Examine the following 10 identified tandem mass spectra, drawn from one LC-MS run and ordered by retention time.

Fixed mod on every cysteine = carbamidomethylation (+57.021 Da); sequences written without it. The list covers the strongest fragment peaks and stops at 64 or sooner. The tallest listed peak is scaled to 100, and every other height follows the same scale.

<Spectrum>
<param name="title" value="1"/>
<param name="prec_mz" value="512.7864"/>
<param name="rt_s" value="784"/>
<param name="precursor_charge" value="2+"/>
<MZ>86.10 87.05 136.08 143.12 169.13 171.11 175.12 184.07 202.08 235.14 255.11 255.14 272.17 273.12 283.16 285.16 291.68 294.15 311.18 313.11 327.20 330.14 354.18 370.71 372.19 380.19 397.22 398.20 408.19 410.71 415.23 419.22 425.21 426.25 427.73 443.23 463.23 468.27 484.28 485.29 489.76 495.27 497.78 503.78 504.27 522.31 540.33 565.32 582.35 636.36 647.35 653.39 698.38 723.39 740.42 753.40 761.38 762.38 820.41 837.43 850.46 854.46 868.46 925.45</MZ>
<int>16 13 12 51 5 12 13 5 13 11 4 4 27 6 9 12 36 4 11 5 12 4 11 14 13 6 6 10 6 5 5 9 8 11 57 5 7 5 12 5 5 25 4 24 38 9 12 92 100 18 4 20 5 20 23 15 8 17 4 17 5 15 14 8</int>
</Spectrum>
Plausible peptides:
1) GLNSAPGRPR | very high, 99%
PTMs: none | Chemical formula: C42H73N17O13 | Bonds covered: 8 of 9
Identified fragments:
immonium L/I 86.10
immonium N 87.05
a2 143.12
b2 171.11
y1 175.12
int. NS-H2O 184.07
int. NS 202.08
int. NSA-H2O 255.11
y2-NH3 255.14
y2 272.17
int. NSA 273.12
y5-NH3^2 283.16
b3 285.16
y5^2 291.68
y6^2 327.20
b4-H2O 354.18
y7^2 370.71
b4 372.19
a5 415.23
y8-NH3^2 419.22
b5-H2O 425.21
y8^2 427.73
b5 443.23
y4-NH3 468.27
y9^2 484.28
y4 485.29
p-H2O^2 503.78
p-NH3^2 504.27
y5-NH3 565.32
y5 582.35
y6-NH3 636.36
y6 653.39
y7-NH3 723.39
y7 740.42
b8 753.40
y8-NH3 837.43
b9 850.46
y8 854.46

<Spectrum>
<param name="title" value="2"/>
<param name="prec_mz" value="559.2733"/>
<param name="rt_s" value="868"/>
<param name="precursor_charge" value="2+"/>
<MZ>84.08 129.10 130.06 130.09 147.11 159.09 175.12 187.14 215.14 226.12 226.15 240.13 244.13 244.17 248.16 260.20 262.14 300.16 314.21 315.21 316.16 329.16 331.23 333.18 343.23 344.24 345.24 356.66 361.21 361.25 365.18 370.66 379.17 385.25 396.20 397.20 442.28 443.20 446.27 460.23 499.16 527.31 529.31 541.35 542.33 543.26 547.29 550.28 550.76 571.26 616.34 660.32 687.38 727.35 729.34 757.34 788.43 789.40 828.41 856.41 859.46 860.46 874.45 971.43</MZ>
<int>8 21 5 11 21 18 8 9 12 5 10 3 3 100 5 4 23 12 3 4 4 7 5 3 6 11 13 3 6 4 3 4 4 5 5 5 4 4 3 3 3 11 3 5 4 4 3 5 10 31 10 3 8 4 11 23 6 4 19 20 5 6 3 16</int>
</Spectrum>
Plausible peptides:
1) RGDNQWVDK | very high, 99%
PTMs: none | Chemical formula: C47H72N16O16 | Bonds covered: 6 of 8
Identified fragments:
immonium K-NH3 84.08
y1-H2O 129.10
y1-NH3 130.09
y1 147.11
immonium W 159.09
y2 262.14
b3 329.16
y3 361.21
b6-NH3^2 370.66
b6^2 379.17
b4 443.20
a5 543.26
y4 547.29
p-NH3^2 550.76
b5 571.26
a6 729.34
b6 757.34
a7 828.41
b7 856.41
b8 971.43

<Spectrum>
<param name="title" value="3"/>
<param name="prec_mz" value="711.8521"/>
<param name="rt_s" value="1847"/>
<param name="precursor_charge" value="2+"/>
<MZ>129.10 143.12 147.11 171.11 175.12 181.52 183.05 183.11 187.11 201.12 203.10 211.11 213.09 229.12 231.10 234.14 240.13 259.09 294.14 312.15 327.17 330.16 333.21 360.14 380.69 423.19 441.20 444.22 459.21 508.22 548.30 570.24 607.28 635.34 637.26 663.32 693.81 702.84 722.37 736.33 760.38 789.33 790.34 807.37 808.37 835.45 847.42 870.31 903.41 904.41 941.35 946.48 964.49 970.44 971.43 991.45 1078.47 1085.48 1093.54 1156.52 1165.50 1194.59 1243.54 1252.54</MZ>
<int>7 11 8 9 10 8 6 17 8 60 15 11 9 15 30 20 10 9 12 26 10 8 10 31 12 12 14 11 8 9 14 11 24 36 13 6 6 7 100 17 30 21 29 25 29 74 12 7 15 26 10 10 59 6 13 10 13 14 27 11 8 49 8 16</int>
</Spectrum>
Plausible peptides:
1) EVTEELSSSQVSK | very high, 99%
PTMs: none | Chemical formula: C58H99N15O26 | Bonds covered: 10 of 12
Identified fragments:
y1-H2O 129.10
y1 147.11
int. VS 187.11
a2 201.12
int. TE-CO 203.10
b2-H2O 211.11
int. TE-H2O 213.09
b2 229.12
int. TE 231.10
y2 234.14
int. EE 259.09
b3-H2O 312.15
b3 330.16
y3 333.21
int. TEE 360.14
b4-H2O 441.20
b4 459.21
y5 548.30
b5-H2O 570.24
y6 635.34
y7 722.37
y8 835.45
y9-H2O 946.48
y9 964.49
y10 1093.54
y11 1194.59

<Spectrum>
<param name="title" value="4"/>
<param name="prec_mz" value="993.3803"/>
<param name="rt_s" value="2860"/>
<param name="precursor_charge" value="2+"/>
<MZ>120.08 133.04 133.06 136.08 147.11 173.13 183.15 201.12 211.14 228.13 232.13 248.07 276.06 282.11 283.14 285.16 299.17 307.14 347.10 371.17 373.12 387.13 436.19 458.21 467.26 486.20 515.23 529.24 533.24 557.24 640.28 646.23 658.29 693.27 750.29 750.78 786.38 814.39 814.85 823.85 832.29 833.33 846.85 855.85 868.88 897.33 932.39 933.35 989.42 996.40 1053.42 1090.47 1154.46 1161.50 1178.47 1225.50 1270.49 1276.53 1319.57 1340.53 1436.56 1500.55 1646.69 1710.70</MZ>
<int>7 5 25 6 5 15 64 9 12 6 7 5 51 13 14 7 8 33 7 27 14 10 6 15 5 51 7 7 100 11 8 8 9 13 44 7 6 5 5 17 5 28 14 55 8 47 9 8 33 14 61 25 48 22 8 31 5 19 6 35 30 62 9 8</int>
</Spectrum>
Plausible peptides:
1) DCPICDATGVM[Oxidation]GCPECK | very high, 99%
PTMs: oxidation on M11 | Chemical formula: C76H124N22O30S5 | Bonds covered: 15 of 16
Identified fragments:
immonium C(cam) 133.04
y1 147.11
int. PI-CO 183.15
int. PI 211.14
a2 248.07
b2 276.06
y2 307.14
int. CDA 347.10
int. CPI 371.17
b3 373.12
int. CPE 387.13
y3 436.19
a4 458.21
b4 486.20
y4-H2O 515.23
y4 533.24
int. PICDA 557.24
b5 646.23
int. PICDAT 658.29
y5 693.27
y6 750.29
y13^2 750.78
y15-CH4SO^2 823.85
b7 832.29
y7-CH4SO 833.33
y15-H2O^2 846.85
y15^2 855.85
y7 897.33
y8-CH4SO 932.39
b8 933.35
y9-CH4SO 989.42
y8 996.40
y9 1053.42
y10-CH4SO 1090.47
y10 1154.46
y11-CH4SO 1161.50
y11 1225.50
y12-CH4SO 1276.53
y12 1340.53
y13-CH4SO 1436.56
y13 1500.55
y15 1710.70

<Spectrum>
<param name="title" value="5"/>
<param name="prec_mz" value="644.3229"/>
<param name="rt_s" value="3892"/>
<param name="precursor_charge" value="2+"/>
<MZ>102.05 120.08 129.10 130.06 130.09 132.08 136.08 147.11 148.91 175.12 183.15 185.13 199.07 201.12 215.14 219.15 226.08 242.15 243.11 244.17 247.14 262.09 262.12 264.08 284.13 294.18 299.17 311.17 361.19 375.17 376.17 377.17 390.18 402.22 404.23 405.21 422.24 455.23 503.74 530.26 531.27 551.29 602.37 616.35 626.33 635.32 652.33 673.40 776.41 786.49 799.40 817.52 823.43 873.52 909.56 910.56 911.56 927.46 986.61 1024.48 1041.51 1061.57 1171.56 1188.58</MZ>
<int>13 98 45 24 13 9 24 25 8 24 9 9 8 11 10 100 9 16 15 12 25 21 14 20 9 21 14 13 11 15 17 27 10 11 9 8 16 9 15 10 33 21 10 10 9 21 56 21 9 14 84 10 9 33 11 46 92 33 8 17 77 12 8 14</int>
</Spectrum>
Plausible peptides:
1) VFNQFTEQFK | very high, 99%
PTMs: none | Chemical formula: C61H86N14O17 | Bonds covered: 9 of 9
Identified fragments:
immonium E 102.05
immonium F 120.08
y1-H2O 129.10
y1-NH3 130.09
y1 147.11
a2 219.15
int. NQ 243.11
b2 247.14
int. FN 262.12
y2 294.18
b3 361.19
int. FNQ 390.18
y3-H2O 404.23
y3-NH3 405.21
y3 422.24
y7-H2O^2 455.23
y4 551.29
p-H2O^2 635.32
y5 652.33
y6 799.40
y7 927.46
y8-NH3 1024.48
y8 1041.51
y9 1188.58

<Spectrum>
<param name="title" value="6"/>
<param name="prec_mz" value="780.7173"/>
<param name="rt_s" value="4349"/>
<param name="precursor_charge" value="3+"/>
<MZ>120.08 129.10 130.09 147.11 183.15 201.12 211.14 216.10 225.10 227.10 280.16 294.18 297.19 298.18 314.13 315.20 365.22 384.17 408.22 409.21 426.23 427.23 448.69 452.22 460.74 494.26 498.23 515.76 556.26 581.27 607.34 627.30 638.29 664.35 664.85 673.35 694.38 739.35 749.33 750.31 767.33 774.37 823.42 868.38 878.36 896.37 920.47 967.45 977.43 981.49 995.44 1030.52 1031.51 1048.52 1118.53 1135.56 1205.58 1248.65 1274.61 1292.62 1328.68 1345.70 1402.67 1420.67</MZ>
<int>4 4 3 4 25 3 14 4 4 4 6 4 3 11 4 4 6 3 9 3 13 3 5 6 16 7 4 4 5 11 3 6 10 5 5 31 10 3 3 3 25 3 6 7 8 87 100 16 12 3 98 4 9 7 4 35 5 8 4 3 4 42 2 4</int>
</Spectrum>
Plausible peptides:
1) HSLNEGEEVPLSQPESIEAFK | very high, 99%
PTMs: none | Chemical formula: C102H158N26O37 | Bonds covered: 18 of 20
Identified fragments:
immonium F 120.08
y1-H2O 129.10
y1-NH3 130.09
y1 147.11
int. PL-CO 183.15
int. SL 201.12
int. PL 211.14
int. SQ 216.10
b2 225.10
int. PE 227.10
int. PLS-H2O 280.16
y2 294.18
int. PLS 298.18
int. PES 314.13
y3 365.22
b7^2 384.17
int. PLSQ 426.23
b8^2 448.69
b4 452.22
y8^2 460.74
y4 494.26
b9^2 498.23
y9-H2O^2 515.76
int. PESIE 556.26
b5 581.27
y5 607.34
int. PESIEA 627.30
b6 638.29
y12-H2O^2 664.35
y12-NH3^2 664.85
y12^2 673.35
y6 694.38
b7 767.33
y7 823.42
a8 868.38
b8-H2O 878.36
b8 896.37
y8 920.47
a9 967.45
b9-H2O 977.43
b9 995.44
y9-H2O 1030.52
y9-NH3 1031.51
y9 1048.52
y10-NH3 1118.53
y10 1135.56
b11 1205.58
y11 1248.65
b12-H2O 1274.61
b12 1292.62
y12-NH3 1328.68
y12 1345.70
b13-H2O 1402.67
b13 1420.67

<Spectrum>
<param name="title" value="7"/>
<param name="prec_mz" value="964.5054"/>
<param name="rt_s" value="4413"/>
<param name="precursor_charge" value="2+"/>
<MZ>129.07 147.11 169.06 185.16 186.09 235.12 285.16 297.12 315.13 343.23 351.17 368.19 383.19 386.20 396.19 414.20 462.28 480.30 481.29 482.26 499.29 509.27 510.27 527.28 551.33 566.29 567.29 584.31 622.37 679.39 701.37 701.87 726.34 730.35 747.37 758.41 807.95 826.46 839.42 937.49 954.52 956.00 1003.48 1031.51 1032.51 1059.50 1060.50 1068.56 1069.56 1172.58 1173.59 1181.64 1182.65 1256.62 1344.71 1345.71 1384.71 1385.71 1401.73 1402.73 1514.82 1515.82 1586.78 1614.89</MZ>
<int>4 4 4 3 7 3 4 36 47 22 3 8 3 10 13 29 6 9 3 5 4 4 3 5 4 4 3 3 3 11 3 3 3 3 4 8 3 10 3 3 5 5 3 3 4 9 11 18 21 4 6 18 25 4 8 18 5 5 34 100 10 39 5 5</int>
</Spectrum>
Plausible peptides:
1) EGQVIGYLNQFGAAHPVK | very high, 99%
PTMs: none | Chemical formula: C88H134N24O25 | Bonds covered: 14 of 17
Identified fragments:
int. GA 129.07
y1 147.11
b2-H2O 169.06
int. GQ 186.09
int. HP 235.12
int. GQV 285.16
b3-H2O 297.12
b3 315.13
y3 343.23
a4 386.20
b4-H2O 396.19
b4 414.20
y4-H2O 462.28
y4 480.30
a5 499.29
b5-H2O 509.27
b5 527.28
y5 551.33
b6-H2O 566.29
b6 584.31
y6 622.37
y7 679.39
y13^2 701.37
y13^2 13C 701.87
b7-NH3 730.35
b7 747.37
y8 826.46
y9-NH3 937.49
y9 954.52
p-NH3^2 956.00
y10 1068.56
y10 13C 1069.56
y11 1181.64
y11 13C 1182.65
y12 1344.71
y13-NH3 1384.71
y13-NH3 13C 1385.71
y13 1401.73
y14 1514.82

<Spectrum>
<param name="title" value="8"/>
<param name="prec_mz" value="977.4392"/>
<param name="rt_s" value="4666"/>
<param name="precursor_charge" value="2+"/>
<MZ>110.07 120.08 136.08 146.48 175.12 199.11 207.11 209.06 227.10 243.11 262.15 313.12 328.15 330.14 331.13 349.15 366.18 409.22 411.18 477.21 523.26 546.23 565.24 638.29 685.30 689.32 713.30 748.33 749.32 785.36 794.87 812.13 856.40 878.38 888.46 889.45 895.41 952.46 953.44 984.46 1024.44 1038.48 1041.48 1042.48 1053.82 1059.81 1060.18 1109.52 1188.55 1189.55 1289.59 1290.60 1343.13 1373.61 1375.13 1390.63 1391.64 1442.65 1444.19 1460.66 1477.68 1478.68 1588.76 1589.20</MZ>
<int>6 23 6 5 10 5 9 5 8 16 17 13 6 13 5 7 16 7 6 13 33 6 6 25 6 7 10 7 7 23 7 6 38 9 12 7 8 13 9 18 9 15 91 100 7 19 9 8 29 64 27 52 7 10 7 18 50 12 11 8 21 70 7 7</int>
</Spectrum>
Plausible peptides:
1) FSNQSTTFGQAFDNFSR | very high, 99%
PTMs: none | Chemical formula: C86H120N24O29 | Bonds covered: 14 of 16
Identified fragments:
immonium F 120.08
y1 175.12
a2 207.11
int. NQ 243.11
y2 262.15
int. SNQ 330.14
b3 349.15
y3 409.22
b4 477.21
y4 523.26
b5-H2O 546.23
y5 638.29
b7-H2O 748.33
y6 785.36
y7 856.40
y8 984.46
y9 1041.48
y9 13C 1042.48
y10 1188.55
y11 1289.59
y12-NH3 1373.61
y12 1390.63
y13-NH3 1460.66
y13 1477.68

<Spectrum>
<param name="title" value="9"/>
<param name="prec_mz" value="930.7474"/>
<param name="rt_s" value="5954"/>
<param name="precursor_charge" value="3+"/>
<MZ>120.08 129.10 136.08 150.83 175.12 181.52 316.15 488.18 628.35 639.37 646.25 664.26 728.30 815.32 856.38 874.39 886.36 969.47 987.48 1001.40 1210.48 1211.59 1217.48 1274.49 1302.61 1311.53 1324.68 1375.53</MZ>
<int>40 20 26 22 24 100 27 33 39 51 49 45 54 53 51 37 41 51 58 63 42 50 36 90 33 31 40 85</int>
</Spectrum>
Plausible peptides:
1) EFGGDGTPLILSDITGSEDASGDM[Oxidation]DFK | high, 90%
PTMs: oxidation on M24 | Chemical formula: C118H180N28O48S | Bonds covered: 11 of 26
Identified fragments:
immonium F 120.08
y1-H2O 129.10
int. LSD 316.15
b5-H2O 488.18
int. PLILSD 639.37
b7-H2O 646.25
b7 664.26
y6 728.30
y7 815.32
b9-H2O 856.38
b9 874.39
y8 886.36
b10-H2O 969.47
b10 987.48
y9 1001.40
y12-CH4SO 1210.48
y11 1217.48
y12 1274.49
b13 1302.61
y13 1375.53

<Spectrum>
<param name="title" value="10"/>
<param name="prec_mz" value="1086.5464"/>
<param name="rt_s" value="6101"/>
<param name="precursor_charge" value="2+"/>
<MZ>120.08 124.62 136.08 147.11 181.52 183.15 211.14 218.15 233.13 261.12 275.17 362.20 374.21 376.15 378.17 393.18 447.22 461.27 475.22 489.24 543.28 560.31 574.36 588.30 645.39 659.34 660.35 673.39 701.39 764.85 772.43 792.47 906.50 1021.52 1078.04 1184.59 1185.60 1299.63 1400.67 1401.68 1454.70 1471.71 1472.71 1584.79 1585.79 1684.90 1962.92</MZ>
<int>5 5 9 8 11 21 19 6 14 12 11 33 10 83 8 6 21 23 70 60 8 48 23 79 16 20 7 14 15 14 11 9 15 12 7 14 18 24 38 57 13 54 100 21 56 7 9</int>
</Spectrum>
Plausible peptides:
1) LPYDVIATDYDNFALVSGAK | very high, 99%
PTMs: none | Chemical formula: C100H150N22O32 | Bonds covered: 18 of 19
Identified fragments:
immonium F 120.08
immonium Y 136.08
y1 147.11
a2 183.15
b2 211.14
y2 218.15
int. PY-CO 233.13
int. PY 261.12
y3 275.17
y4 362.20
b3 374.21
int. PYD 376.15
int. YDV 378.17
y5 461.27
int. PYDV 475.22
b4 489.24
a5 560.31
y6 574.36
b5 588.30
y7 645.39
int. PYDVIA 659.34
a6 673.39
b6 701.39
b7 772.43
y8 792.47
y9 906.50
y10 1021.52
p-NH3^2 1078.04
y11 1184.59
y11 13C 1185.60
y12 1299.63
y13 1400.67
y13 13C 1401.68
y14-NH3 1454.70
y14 1471.71
y15 1584.79

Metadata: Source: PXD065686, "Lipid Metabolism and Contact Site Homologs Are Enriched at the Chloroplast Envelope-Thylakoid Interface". Taxon: Lathyrus oleraceus. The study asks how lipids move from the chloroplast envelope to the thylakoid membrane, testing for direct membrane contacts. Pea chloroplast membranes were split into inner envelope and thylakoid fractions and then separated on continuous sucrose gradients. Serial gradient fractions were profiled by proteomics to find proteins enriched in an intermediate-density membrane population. Sample details: material: chloroplast membrane fraction; extract: sucrose gradient membrane fraction, in-gel tryptic digest. Proteolysis was carried out with trypsin. Measured on Orbitrap Eclipse.